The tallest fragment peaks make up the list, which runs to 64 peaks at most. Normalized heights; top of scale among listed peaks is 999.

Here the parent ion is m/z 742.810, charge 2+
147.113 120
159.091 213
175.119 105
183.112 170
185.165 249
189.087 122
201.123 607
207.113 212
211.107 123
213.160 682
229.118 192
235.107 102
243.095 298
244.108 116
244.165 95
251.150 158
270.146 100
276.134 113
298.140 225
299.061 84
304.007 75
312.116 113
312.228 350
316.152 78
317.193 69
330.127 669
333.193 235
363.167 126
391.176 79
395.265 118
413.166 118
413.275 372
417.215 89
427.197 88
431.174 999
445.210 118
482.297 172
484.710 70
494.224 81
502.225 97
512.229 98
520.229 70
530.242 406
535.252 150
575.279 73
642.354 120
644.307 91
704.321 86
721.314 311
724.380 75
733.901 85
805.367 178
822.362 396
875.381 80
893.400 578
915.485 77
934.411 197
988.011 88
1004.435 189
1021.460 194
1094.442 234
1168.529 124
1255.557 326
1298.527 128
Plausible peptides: {"WGFC[+57.0215]ETEEEAAR": "90%"}
Elemental formula: C63H89N17O23S
Calculated monoisotopic mass: 1483.6038 Da
Intensity explained: 12%
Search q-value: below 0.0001
From protein: Protein sel-1 homolog 1 (SEL1L, F1MGJ5)
Taxon: Bos taurus
Observed mass: 1483.605 Da
Order not fixed by the main ion series: none
What each peak is:
ion	m/z
y_9	1094.442
immonium W	159.091
y_8	934.411
y_7	805.367
y_11	1298.527
b_2	244.108
y_1	175.119
y_6	704.321
b_3	391.176
y_5	575.279
y_3	317.193
Probable co-eluting peptide: EVSFQATGESDWK, 2+, precursor 742.34. Ions: y_1 147.113, b_2 229.118, b_3 316.152, y_2 333.193, y_4 535.252, y_6 721.314, y_7 822.362, y_8 893.400, y_9 1021.460, y_10 1168.529, y_11 1255.557

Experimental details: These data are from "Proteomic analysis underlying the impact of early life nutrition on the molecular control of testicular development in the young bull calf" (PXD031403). Organism(s): Bos taurus. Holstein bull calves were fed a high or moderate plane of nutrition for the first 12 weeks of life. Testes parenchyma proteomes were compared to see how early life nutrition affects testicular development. Sample details: material: testes parenchyma. Enzyme: trypsin. These are HCD spectra acquired on Q Exactive.